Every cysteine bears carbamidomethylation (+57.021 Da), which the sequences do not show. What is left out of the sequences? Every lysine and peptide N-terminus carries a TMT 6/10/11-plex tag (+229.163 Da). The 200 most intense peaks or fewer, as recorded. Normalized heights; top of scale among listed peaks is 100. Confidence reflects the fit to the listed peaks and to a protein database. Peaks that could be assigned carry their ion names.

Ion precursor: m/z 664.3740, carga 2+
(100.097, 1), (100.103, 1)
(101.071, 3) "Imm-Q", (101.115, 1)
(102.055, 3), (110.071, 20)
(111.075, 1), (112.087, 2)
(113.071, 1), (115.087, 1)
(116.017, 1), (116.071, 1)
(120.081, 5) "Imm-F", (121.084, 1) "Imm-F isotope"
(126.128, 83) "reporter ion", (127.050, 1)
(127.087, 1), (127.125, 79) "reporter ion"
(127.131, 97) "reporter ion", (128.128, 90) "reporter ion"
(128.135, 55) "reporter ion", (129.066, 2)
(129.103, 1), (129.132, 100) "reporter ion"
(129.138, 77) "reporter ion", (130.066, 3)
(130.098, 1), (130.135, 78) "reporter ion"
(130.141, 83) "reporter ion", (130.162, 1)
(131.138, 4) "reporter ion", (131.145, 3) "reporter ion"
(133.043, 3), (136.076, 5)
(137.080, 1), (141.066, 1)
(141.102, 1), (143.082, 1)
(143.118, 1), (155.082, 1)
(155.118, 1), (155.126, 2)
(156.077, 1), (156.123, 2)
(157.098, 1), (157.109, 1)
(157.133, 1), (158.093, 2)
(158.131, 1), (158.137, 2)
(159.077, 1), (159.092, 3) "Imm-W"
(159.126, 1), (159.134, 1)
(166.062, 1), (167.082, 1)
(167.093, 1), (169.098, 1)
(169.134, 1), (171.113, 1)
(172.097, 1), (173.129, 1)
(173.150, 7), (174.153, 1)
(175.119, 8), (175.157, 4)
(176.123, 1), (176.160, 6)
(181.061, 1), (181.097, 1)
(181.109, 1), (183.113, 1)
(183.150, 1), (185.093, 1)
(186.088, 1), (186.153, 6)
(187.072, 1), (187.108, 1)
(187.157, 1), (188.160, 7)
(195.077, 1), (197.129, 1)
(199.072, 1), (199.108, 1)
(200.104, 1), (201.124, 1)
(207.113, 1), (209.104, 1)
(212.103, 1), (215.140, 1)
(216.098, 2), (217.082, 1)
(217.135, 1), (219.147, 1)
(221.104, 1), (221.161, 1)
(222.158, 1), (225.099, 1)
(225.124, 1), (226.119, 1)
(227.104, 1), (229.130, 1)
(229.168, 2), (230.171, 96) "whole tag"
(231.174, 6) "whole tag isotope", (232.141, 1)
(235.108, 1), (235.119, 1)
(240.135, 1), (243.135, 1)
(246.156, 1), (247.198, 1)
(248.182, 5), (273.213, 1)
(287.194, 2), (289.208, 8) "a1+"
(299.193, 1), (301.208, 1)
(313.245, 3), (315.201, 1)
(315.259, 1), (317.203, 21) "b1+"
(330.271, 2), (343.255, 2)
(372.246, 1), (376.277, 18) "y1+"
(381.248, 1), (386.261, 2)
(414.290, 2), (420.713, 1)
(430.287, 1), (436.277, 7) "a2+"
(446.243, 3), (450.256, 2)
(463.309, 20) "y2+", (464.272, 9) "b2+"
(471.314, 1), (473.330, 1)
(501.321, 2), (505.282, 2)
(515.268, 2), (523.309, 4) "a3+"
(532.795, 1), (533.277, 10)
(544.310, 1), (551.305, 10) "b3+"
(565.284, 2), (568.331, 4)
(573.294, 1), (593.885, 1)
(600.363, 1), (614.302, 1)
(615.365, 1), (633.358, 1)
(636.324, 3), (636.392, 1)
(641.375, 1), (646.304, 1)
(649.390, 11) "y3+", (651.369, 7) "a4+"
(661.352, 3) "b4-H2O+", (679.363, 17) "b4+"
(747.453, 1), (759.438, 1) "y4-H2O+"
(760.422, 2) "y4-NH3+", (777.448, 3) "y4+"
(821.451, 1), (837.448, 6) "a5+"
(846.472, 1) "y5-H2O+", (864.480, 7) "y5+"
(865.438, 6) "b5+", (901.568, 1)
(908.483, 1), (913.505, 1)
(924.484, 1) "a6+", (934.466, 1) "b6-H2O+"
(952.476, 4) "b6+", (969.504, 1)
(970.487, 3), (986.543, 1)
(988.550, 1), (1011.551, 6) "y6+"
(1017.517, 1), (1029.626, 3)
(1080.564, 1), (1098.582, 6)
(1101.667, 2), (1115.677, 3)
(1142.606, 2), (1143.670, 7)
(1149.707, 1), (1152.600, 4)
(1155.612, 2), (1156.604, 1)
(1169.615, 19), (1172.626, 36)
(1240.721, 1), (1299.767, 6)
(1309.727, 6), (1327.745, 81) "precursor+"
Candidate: SFSQWSK
ID confidence: secure
Modified residues: only the fixed ones
Mass error: -0.3 ppm
Explained intensity: 78%
Cleavages seen: 6 of 6
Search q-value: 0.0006
Protein: Zinc finger protein 629 (ZNF629, Q9UEG4)
Protein positions: 158-164
Protein's organism: Homo sapiens
Order taken from the database: none

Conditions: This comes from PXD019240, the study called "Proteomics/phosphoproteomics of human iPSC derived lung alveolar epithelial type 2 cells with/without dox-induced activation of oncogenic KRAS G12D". The biological material was derived from Homo sapiens. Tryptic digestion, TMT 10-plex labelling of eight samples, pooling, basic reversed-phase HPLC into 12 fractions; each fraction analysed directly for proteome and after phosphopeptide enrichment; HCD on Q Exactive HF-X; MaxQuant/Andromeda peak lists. Sample details: strain: iPSC line with NKX2-1 GFP and SFTPC tdTomato reporters; material: iPSC-derived alveolar epithelial type 2 cells; genotype: doxycycline-inducible KRAS G12D in AAVS1; extract: whole proteome; tmt mix: doxycycline vs vehicle. Cleavage enzyme: trypsin. The data come from Q Exactive HF-X. The software merged each recognised isotope cluster into one peak at charge 1.